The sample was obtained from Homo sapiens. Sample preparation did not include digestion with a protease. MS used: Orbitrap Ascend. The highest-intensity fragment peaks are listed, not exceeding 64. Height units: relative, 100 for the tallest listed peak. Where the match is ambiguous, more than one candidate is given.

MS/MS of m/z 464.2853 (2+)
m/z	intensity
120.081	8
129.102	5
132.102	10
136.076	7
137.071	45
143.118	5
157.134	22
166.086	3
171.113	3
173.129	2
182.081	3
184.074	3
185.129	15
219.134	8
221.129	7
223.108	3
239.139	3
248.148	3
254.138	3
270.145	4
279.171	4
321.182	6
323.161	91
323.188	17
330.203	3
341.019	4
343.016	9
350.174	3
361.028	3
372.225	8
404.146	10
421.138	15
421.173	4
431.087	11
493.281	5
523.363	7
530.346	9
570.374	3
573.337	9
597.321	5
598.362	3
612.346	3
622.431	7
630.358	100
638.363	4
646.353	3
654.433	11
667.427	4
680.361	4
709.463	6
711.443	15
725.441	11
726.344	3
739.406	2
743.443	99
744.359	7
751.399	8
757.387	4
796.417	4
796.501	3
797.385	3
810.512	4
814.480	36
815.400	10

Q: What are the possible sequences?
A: LAIGSRPTL
Confidence in the match: 99%

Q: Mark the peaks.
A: 132.102 y1, 330.203 y3, 573.337 y5, 630.358 y6, 743.443 y7, 372.225 y7(2+), 814.480 y8, 185.129 b2, 612.346 y6-H2O, 157.134 a2, 143.118 internal-IG-CO, 171.113 internal-IG